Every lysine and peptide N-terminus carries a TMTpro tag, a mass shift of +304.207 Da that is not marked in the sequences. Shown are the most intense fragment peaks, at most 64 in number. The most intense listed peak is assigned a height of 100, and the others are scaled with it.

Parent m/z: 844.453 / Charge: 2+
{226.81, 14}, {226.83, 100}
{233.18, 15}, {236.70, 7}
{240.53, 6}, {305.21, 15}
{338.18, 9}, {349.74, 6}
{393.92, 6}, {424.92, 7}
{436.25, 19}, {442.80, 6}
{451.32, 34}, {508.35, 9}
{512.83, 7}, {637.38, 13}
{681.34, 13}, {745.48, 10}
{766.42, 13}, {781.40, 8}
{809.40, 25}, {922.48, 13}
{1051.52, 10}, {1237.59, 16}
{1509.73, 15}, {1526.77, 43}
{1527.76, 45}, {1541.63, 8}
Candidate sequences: {"MMNQIEADK": "near certain, 99%"}
Molecular formula: C59[13C]14H124N14[15N]4O22S2; Calculated mass: 1686.8930 Da; Share of listed intensity explained: 36%; Bond coverage: 6 of 8; Order taken from the database: M2-N3, A7-D8
Assigned peaks:
m/z 451.32: y1+
m/z 637.38: y3+
m/z 766.42: y4+
m/z 436.25: b1+
m/z 681.34: b3+
m/z 809.40: b4+
m/z 922.48: b5+
m/z 1051.52: b6+
m/z 1237.59: b8+
m/z 781.40: a4+
m/z 305.21: cleaved tag

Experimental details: Protein digestion was performed with trypsin. Measurements were performed with Orbitrap Fusion Lumos as the instrument.